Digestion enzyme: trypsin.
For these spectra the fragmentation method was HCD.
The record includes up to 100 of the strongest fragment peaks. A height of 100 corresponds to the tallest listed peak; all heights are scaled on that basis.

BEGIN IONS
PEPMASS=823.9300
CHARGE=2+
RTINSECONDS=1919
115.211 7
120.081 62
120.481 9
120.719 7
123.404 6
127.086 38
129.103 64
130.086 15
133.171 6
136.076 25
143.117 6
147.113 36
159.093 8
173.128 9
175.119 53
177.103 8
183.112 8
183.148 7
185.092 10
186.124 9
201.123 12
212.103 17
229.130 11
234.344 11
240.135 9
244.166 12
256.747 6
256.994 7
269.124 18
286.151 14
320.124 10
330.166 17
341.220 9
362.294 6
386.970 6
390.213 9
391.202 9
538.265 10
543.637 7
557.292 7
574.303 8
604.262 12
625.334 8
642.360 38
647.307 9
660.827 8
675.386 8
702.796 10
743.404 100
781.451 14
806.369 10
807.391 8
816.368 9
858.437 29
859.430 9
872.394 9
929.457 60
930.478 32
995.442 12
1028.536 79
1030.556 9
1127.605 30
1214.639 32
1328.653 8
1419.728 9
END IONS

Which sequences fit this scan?
[Carbamyl]-GKGFSVVADTPELQR, probability 99%

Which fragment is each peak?
743.404 y6, 1028.536 y9, 120.081 Imm-F, 175.119 y1, 642.360 y5, 1214.639 y11, 1127.605 y10, 858.437 y7, 269.124 b3-17, 212.103 b2-17, 286.151 b3, 229.130 b2, 186.124 KG internal, 625.334 y5-17

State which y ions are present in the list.
y1, y5, y6, y7, y9, y10 and y11.

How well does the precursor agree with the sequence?
A theoretical m/z of 823.9285 puts the error at +1.9 ppm.

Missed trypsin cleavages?
Cleavage did not occur after K2; the total is 1.